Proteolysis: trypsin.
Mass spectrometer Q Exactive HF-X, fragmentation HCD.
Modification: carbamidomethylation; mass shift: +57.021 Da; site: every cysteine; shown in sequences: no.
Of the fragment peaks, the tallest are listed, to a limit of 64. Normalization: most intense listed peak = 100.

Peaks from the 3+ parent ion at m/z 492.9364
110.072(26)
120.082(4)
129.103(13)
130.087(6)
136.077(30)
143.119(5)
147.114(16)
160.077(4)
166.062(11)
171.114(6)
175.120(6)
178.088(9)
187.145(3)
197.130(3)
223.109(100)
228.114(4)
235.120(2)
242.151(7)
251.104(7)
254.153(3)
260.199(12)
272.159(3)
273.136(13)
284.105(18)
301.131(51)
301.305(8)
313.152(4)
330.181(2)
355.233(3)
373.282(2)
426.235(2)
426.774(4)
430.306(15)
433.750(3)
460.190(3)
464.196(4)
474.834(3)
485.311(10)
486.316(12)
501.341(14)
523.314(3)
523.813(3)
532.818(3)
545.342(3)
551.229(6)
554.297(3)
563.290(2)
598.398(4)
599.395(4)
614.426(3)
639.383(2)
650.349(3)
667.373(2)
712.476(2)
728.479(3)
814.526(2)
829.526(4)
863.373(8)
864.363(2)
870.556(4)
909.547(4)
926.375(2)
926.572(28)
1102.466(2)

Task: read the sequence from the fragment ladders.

From precursor m/z 492.9364 and charge 3+, the neutral mass comes to 1475.787 Da.

y series, read from the C-terminus, beginning at water plus a proton (19.018):
y1 147.114: +128.096 = K
y2 260.199: +113.085 = L/I
y3 373.282: +113.083 = L/I
y4 430.306: +57.024 = G
y5 501.341: +71.035 = A
y6 614.426: +113.085 = L/I
y7 728.479: +114.053 = N
y8 829.526: +101.047 = T
y9 926.572: +97.046 = P
The gap from the last y ion to the whole peptide (MH+) is 550.22, which corresponds to residues not identified by this step

b series | from N-terminus | start H+ (1.007):
b2 251.104: +250.097 = possibly S + Y
b4 551.229: +300.125 = possibly H + Y, or N + W
b(n) 863.373: +312.144 = residues not identified by this step

Together the steps give <gap 250.097><gap 300.125>PTNLAGLLK, with each open stretch written as its mass. L stands for leucine or isoleucine, which have the same mass.

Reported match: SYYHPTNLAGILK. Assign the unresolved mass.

SY weighs 250.095, for the gap of 250.097.
YH weighs 300.122, for the gap of 300.125.
Calculated mass 1475.777 Da; observed 1475.787 Da.

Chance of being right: 0.99
Labelled peaks: 223.109 -> a2, 301.131 -> internal YH, 136.077 -> imm. Y, 926.572 -> y9, 110.072 -> imm. H, 147.114 -> y1, 430.306 -> y4, 501.341 -> y5, 129.103 -> y1-H2O, 273.136 -> internal YH-CO, 260.199 -> y2, 863.373 -> b7, 251.104 -> b2, 242.151 -> internal LAG, 130.087 -> y1-NH3, 171.114 -> internal GI, 551.229 -> b4, 143.119 -> internal GI-CO, 464.196 -> internal YYH, 909.547 -> y9-NH3, 829.526 -> y8, 313.152 -> internal PTN, 554.297 -> internal PTNLAG, 523.813 -> y10-NH3 2+, 728.479 -> y7, 523.314 -> y10-H2O 2+, 355.233 -> internal LAGI, 187.145 -> y3 2+, 614.426 -> y6, 235.120 -> internal HP, 373.282 -> y3, 426.235 -> internal PTNL